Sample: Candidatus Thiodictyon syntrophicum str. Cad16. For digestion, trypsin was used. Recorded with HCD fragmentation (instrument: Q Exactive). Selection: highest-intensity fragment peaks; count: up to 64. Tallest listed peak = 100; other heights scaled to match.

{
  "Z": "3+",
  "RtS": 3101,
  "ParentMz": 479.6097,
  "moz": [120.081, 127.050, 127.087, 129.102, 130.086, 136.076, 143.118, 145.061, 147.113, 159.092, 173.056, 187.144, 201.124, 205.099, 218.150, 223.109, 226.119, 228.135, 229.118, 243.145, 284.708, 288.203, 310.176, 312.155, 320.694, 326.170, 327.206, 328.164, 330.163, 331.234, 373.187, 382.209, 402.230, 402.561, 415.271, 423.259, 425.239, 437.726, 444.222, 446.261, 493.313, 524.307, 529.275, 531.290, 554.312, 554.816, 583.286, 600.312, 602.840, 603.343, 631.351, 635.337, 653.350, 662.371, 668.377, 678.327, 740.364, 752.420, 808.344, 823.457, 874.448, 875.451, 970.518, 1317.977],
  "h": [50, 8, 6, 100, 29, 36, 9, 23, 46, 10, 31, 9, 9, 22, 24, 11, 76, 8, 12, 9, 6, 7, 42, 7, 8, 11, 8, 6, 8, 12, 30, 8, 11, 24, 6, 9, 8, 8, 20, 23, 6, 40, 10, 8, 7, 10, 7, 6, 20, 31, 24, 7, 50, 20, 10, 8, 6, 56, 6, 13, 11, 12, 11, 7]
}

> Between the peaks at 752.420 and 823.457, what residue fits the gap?
Here the gap is 71.037, a match for alanine (A) with its residue mass of 71.037.

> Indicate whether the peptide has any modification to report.
None.

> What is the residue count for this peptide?
Number of residues: 12.

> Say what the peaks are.
147.113 y1 +K; 310.176 y2 +Y; 423.259 y3 +L; 524.307 y4 +T; 653.350 y5 +E; 752.420 y6 +V; 823.457 y7 +A; 970.518 y8 +F; 662.371 y11++ +KPQ; 129.102 y1-H2O; 130.086 y1-NH3; 635.337 y5-H2O; 668.377 b6-NH3; 312.155 int VET-H2O; 330.163 int VET; 373.187 int PQF; 444.222 int PQFA; 120.081 imm(F); 136.076 imm(Y)

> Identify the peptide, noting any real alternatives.
IKPQFAVETLYK
Probability correct: 99%